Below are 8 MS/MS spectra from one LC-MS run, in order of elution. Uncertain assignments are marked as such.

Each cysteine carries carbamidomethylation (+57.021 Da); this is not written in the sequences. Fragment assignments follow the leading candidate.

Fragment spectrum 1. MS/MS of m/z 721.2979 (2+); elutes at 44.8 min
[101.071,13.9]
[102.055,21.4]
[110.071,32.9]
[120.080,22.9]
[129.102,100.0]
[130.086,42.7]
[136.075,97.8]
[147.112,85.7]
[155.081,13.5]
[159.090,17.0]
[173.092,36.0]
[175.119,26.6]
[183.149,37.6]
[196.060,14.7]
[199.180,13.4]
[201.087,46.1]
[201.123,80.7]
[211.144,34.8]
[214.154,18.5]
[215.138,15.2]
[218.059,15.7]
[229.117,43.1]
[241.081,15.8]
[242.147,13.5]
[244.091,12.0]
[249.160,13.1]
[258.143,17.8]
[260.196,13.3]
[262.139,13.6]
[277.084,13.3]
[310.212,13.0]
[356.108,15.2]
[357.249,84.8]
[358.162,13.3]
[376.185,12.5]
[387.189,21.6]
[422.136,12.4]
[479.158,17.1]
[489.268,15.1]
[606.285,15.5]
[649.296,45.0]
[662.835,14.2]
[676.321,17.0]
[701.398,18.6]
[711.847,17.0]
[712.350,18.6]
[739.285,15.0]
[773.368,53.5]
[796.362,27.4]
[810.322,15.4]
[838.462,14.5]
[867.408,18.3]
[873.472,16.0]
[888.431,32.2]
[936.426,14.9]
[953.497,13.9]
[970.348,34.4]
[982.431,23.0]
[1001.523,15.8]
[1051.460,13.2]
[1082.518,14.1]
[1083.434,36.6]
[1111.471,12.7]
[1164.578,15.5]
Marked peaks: [(102.055, "E immonium"), (120.080, "F immonium"), (129.102, "y1-H2O"), (130.086, "y1-NH3"), (147.112, "y1"), (173.092, "a2"), (201.087, "b2"), (262.139, "y2"), (649.296, "y6"), (796.362, "y7"), (867.408, "y8"), (982.431, "y9"), (1111.471, "y10")]
Best candidate: AEEEDAFGGCLDK as its M+1 isotope
Posterior probability: 99%
Modifications: only the fixed ones; Elemental formula: C59H89N15O25S; Calculated monoisotopic mass: 1439.5875 Da; Protein's organism: Nasonia vitripennis; Order taken from the database: A1-E2, G8-L11

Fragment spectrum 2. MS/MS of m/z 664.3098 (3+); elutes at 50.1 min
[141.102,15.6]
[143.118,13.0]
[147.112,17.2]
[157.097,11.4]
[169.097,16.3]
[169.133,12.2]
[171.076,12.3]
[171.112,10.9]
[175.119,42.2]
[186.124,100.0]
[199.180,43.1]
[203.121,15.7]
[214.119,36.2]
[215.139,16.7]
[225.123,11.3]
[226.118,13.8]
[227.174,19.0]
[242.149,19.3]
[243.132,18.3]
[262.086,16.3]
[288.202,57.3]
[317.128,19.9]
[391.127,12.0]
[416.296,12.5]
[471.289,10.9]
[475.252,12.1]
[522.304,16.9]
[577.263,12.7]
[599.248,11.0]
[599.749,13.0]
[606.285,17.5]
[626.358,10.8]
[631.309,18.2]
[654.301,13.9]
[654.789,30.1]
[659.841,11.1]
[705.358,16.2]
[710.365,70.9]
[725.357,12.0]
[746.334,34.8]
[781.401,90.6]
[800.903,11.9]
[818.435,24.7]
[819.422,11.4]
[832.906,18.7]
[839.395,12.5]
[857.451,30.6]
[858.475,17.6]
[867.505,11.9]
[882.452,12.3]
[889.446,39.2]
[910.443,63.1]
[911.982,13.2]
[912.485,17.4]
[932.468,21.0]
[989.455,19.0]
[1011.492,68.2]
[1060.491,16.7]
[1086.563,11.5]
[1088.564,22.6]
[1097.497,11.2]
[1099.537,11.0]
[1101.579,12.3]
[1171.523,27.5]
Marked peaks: [(175.119, "y1"), (186.124, "a2"), (214.119, "b2"), (631.309, "y5"), (746.334, "y6"), (989.455, "y9"), (1060.491, "y10")]
Best candidate: NVSWGENAAAGSVDEETPR as its M+2 isotope
Posterior probability: 75%
Alternative assignments: other, probability 25%

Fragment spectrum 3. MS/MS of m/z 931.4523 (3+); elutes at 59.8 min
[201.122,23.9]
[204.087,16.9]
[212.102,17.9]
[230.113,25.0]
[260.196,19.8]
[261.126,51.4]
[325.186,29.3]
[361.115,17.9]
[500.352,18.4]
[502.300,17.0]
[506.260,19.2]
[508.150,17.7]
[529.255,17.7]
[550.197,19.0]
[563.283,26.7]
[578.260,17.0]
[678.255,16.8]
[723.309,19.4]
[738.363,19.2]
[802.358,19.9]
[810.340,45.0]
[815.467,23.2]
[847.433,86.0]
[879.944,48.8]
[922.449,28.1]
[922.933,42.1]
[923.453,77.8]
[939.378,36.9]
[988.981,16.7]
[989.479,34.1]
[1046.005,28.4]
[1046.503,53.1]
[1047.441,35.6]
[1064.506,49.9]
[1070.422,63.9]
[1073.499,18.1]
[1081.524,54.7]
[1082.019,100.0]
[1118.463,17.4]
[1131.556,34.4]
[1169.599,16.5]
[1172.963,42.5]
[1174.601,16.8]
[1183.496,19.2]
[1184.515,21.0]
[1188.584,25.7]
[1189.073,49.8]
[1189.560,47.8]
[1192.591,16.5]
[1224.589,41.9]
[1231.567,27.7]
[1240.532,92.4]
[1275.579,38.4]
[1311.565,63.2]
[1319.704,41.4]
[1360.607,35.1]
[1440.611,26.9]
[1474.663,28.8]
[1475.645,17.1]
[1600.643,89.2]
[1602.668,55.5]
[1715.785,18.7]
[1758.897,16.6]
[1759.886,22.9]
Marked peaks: [(212.102, "b3-H2O"), (230.113, "b3"), (325.186, "b4-H2O"), (500.352, "y4"), (529.255, "b6"), (879.944, "y15(2+)"), (923.453, "y16(2+)"), (988.981, "y17(2+)"), (989.479, "y17(2+) 13C"), (1046.503, "y18(2+)"), (1073.499, "y19-NH3(2+)"), (1082.019, "y19(2+)"), (1131.556, "y20(2+)"), (1189.073, "y21(2+)"), (1224.589, "y22(2+)"), (1758.897, "y15"), (1759.886, "y15 13C")]
Best candidate: AASLADVAN[Deamidated]MSPSTEDDNKEKDVLLR as its M+2 isotope
Posterior probability: 90%
Modifications: deamidation on N9; Elemental formula: C115H192N32O46S; Calculated monoisotopic mass: 2789.3389 Da; Protein's organism: Nasonia vitripennis; Order taken from the database: A1-S3, P12-D22, V23-R26

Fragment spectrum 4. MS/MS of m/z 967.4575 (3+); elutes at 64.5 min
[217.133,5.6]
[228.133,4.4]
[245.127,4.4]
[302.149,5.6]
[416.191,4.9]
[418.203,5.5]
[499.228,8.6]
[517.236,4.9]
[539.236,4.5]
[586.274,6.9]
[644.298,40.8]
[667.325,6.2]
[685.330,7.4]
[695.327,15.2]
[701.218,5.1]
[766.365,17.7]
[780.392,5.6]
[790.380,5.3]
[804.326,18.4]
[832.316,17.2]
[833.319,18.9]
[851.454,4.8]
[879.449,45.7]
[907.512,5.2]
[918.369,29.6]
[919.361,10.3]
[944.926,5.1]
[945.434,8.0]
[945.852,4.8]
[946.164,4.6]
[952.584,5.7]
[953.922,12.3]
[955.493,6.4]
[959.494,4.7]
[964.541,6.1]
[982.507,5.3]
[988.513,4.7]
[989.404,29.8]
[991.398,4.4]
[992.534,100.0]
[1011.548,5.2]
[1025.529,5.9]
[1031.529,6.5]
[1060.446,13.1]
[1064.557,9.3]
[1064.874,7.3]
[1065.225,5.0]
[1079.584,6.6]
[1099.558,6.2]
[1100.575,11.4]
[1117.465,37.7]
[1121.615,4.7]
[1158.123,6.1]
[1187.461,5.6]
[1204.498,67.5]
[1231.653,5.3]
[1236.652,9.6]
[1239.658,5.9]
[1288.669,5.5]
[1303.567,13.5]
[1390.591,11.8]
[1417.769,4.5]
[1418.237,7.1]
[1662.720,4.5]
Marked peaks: [(217.133, "internal PF-CO"), (228.133, "internal GVA"), (245.127, "internal PF"), (302.149, "internal PFG"), (416.191, "internal PFGGG"), (418.203, "y3"), (517.236, "internal PFGGGT"), (539.236, "b5"), (644.298, "y5"), (695.327, "b7"), (766.365, "b8"), (804.326, "y6"), (851.454, "a9"), (879.449, "b9"), (918.369, "y7"), (953.922, "y19(2+)"), (964.541, "a10"), (989.404, "y8"), (992.534, "b10"), (1060.446, "y9"), (1117.465, "y10"), (1187.461, "y11-NH3"), (1204.498, "y11"), (1236.652, "b12"), (1303.567, "y12"), (1390.591, "y13"), (1662.720, "y17")]
Best candidate: ACLGHGVAIIPFGGGTSVSGAANCPENER as its M+2 isotope
Posterior probability: 99%
Modifications: only the fixed ones; Elemental formula: C121H192N38O41S2; Calculated monoisotopic mass: 2897.3549 Da; Order taken from the database: A1-H5, G6-V7, P11-F12, G13-T16, P25-E26, N27-R29

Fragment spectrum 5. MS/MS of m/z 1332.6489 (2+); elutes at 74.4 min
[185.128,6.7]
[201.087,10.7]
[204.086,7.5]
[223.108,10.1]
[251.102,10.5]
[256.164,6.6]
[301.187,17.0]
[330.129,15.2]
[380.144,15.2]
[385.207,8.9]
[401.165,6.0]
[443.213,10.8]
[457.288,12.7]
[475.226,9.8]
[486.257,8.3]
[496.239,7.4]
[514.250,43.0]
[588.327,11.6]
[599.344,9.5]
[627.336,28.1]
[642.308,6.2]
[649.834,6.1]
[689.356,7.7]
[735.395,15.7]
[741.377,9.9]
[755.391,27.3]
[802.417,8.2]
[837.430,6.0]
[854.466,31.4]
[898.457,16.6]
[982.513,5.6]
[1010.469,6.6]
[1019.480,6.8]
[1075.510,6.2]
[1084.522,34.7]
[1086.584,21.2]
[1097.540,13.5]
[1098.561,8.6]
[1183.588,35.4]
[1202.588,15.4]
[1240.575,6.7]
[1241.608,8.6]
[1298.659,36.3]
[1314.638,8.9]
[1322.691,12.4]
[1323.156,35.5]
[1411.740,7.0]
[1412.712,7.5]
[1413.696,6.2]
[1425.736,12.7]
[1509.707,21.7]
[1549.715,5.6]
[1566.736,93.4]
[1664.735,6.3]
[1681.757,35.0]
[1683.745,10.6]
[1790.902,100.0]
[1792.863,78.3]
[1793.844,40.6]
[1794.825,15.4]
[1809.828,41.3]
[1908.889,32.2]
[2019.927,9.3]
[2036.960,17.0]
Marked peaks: [(185.128, "b2"), (201.087, "internal AE"), (256.164, "b3"), (301.187, "y3"), (330.129, "internal AEE"), (385.207, "b4"), (401.165, "internal DVGE"), (443.213, "internal LAEE"), (457.288, "y4"), (486.257, "a5"), (496.239, "b5-H2O"), (514.250, "b5"), (588.327, "y5"), (627.336, "b6"), (735.395, "y6"), (755.391, "b7"), (837.430, "b8-NH3"), (854.466, "b8"), (898.457, "y7"), (982.513, "b9"), (1010.469, "y8-NH3"), (1075.510, "y19(2+)"), (1084.522, "y9"), (1097.540, "b10"), (1183.588, "y10"), (1509.707, "y13"), (1549.715, "y14-NH3"), (1566.736, "y14"), (1664.735, "y15-NH3"), (1681.757, "y15"), (1809.828, "y16"), (1908.889, "y17"), (2019.927, "y18-NH3"), (2036.960, "y18")]
Best candidate: ALAEEIQVQDGPNDVGEYFMRPGK as its M+1 isotope
Posterior probability: 99%
Modifications: none; Elemental formula: C116H179N31O39S; Calculated monoisotopic mass: 2662.2697 Da; Protein's organism: Nasonia vitripennis; Order taken from the database: A1-L2, P12-D14, G16-E17, P22-K24

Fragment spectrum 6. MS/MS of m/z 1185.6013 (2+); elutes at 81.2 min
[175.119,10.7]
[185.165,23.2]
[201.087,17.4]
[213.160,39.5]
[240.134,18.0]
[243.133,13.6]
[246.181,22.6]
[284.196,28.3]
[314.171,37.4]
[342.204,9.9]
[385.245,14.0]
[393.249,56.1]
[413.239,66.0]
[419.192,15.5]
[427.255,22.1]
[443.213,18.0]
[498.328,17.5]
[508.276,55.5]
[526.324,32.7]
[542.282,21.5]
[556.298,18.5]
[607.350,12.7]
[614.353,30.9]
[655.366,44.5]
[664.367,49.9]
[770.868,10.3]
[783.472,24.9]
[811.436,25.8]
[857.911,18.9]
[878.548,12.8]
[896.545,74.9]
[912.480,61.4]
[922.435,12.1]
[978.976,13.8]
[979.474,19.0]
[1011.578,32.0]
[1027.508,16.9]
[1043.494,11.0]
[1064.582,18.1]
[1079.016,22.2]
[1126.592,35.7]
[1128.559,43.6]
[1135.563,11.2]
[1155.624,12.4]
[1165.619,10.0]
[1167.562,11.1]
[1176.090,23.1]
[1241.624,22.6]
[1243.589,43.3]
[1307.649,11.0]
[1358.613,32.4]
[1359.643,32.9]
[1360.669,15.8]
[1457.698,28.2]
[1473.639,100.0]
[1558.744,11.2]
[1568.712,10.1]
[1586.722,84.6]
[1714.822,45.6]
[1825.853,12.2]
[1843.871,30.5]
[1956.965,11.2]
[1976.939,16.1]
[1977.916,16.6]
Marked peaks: [(185.165, "a2"), (201.087, "internal AE"), (213.160, "b2"), (243.133, "internal EL"), (246.181, "y2"), (284.196, "b3"), (314.171, "internal LAE"), (385.245, "a4"), (393.249, "y3"), (413.239, "b4"), (419.192, "internal FGVD"), (427.255, "internal LAEL"), (443.213, "internal AELE"), (498.328, "a5"), (508.276, "y4"), (526.324, "b5"), (607.350, "y5"), (655.366, "b6"), (664.367, "y6"), (770.868, "b14-H2O(2+)"), (783.472, "b7"), (811.436, "y7"), (857.911, "y15(2+)"), (896.545, "b8"), (912.480, "y8"), (922.435, "y16(2+)"), (978.976, "y17(2+)"), (979.474, "y17(2+) 13C"), (1011.578, "b9"), (1027.508, "y9"), (1043.494, "y18(2+)"), (1079.016, "y19(2+)"), (1126.592, "b10"), (1128.559, "y10"), (1135.563, "y20(2+)"), (1176.090, "precursor-H2O(2+)"), (1241.624, "b11"), (1243.589, "y11"), (1358.613, "y12"), (1457.698, "b13"), (1473.639, "y13"), (1558.744, "b14"), (1568.712, "y14-H2O"), (1586.722, "y14"), (1714.822, "y15"), (1825.853, "y16-H2O"), (1843.871, "y16"), (1956.965, "y17"), (1976.939, "b18")]
Best candidate: VLAELEKIDDDTDTFGVDFVK as its M+1 isotope
Posterior probability: 99%
Modifications: none; Elemental formula: C106H165N23O38; Calculated monoisotopic mass: 2368.1686 Da; Protein's organism: Nasonia vitripennis; Order taken from the database: V20-K21

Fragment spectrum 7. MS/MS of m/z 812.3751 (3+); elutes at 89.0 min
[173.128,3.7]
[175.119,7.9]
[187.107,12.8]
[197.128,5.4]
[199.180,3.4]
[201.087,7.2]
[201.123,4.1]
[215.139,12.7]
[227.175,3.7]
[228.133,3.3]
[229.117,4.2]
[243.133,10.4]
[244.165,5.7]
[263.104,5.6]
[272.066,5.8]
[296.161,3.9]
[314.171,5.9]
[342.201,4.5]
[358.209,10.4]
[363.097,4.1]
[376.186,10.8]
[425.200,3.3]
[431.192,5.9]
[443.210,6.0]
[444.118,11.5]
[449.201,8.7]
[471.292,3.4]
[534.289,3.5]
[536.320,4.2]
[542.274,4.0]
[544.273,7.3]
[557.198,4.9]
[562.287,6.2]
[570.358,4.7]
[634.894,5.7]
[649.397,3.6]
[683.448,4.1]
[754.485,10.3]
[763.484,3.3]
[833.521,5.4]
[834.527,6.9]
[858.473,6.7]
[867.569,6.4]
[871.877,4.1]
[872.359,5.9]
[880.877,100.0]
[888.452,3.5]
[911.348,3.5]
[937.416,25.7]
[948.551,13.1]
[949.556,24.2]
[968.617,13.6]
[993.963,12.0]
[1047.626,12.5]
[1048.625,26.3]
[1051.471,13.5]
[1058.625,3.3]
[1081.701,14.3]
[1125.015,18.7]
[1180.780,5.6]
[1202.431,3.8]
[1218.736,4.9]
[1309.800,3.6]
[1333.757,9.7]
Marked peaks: none made
Best candidate: unknown

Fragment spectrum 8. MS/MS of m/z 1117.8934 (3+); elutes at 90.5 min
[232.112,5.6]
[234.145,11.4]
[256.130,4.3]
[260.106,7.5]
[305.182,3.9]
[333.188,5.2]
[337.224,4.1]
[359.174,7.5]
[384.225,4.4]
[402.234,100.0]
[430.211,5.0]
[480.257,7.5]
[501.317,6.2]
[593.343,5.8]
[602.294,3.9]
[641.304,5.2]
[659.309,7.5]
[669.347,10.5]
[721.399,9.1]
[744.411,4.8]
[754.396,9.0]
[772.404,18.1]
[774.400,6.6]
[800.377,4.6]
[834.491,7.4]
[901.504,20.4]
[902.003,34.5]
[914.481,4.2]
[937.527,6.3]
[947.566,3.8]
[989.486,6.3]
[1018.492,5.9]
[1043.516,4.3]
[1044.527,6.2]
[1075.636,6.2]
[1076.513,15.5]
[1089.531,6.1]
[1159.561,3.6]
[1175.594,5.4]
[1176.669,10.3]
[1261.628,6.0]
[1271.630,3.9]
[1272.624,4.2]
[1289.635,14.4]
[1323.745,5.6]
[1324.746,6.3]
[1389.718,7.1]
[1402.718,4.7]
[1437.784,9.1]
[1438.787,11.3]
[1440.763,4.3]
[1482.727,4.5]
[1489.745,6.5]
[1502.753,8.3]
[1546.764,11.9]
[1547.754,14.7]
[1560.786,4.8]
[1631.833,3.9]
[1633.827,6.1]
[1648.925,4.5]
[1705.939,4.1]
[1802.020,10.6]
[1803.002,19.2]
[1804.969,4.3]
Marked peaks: [(232.112, "a2"), (234.145, "y2"), (256.130, "internal PAS"), (260.106, "b2"), (305.182, "y3"), (359.174, "b3"), (384.225, "y4-H2O"), (402.234, "y4"), (430.211, "b4"), (602.294, "b6"), (641.304, "b7-H2O"), (669.347, "internal PLSELE"), (744.411, "a8"), (754.396, "b8-H2O"), (772.404, "b8"), (774.400, "y8"), (989.486, "y10"), (1076.513, "y11"), (1175.594, "y12"), (1271.630, "y13-H2O"), (1272.624, "y13-H2O 13C"), (1289.635, "y13"), (1402.718, "y14"), (1489.745, "y15"), (1560.786, "y16"), (1631.833, "y17")]
Best candidate: CVVAATGIPLSELEMFAASLNVSSQDSAVPASK as its M+2 isotope
Posterior probability: 99%
Modifications: only the fixed ones; Elemental formula: C144H237N37O50S2; Calculated monoisotopic mass: 3348.6581 Da; Protein's organism: Nasonia vitripennis; Order taken from the database: C1-V2, A5-T6, G7-I8, P9-F16, S24-Q25, D26-V29, S32-K33

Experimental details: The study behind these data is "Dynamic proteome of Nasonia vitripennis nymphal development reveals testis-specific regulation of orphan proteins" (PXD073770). This sample is of Nasonia vitripennis origin. Digestion was done with trypsin. Spectra from Q Exactive HF.